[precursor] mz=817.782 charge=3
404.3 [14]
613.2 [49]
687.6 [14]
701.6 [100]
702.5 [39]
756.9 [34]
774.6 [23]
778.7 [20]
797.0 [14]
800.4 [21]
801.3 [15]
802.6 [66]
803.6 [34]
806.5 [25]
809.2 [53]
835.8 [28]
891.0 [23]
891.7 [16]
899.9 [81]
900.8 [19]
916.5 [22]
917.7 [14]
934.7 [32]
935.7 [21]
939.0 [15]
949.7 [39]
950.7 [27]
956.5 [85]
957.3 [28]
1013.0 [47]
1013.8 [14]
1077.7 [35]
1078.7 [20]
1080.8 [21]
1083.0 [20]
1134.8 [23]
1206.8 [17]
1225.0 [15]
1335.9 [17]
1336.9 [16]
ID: ALNELIQDDSKPPQKPLFELR - 90%
Mods: none | Neutral mass: 2450.324 Da
Matched peaks: y16^2 = 956.5, y15^2 = 899.9, y10^2 = 613.2, y17^2 = 1013.0, y19^3 = 756.9, y14^2 = 835.8, y6 = 774.6, b19^2 = 1083.0

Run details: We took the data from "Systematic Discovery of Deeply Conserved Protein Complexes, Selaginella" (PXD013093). The sample analysed here came from Selaginella moellendorffii. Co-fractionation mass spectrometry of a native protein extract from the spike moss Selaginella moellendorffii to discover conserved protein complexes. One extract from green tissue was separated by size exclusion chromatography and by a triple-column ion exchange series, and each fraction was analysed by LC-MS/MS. The sample: run type: fraction series; material: green tissue; extract: native protein extract, size exclusion chromatography; fraction: SEC fraction 12. Digested with trypsin. The mass spectrometer was Orbitrap Fusion Lumos. Fragment masses are of low resolution, good to about 0.5 m/z.